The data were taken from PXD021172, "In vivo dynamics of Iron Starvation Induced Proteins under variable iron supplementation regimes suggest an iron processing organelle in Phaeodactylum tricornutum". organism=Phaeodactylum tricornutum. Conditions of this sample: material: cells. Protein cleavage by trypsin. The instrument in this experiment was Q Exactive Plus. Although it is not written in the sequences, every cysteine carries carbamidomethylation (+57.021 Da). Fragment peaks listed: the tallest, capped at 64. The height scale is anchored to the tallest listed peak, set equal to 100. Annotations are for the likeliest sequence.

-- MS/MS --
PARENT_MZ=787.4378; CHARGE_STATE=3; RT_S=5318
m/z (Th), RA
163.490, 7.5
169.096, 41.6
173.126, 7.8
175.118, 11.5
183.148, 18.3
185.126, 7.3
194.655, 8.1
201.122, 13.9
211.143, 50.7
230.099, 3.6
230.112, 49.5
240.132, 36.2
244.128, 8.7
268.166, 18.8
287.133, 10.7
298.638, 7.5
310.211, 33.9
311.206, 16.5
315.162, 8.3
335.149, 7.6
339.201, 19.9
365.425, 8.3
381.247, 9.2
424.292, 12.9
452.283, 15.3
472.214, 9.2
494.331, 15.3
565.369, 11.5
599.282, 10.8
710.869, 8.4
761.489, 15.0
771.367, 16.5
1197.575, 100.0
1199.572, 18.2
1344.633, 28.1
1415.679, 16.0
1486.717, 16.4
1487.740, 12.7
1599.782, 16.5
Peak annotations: 169.096 is b2, 173.126 is int. SI-CO, 175.118 is y1, 183.148 is int. LP-CO, 185.126 is int. LA, 201.122 is int. SI, 211.143 is int. LP, 240.132 is b3, 268.166 is int. PAV, 310.211 is int. VLP, 311.206 is a4, 335.149 is y2, 339.201 is b4, 381.247 is int. PAVL, 424.292 is a5, 452.283 is b5, 494.331 is int. PLVLA, 565.369 is int. PLVLAA, 761.489 is b8, 771.367 is y5, 1197.575 is y9, 1344.633 is y10, 1415.679 is y11, 1486.717 is y12
Sequence: APAVLPLVLAAFPSIEWIHCR (confidence 99%)
Mods: only the fixed ones; Precursor mass error: +1.7 ppm; Intensity explained: 74%; Bonds covered: 12 of 20; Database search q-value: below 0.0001; Protein's organism: Phaeodactylum tricornutum; Neutral mass: 2359.292 Da; Residues the ladder does not order: A1-P2, P6-V8, P13-E16, W17-H19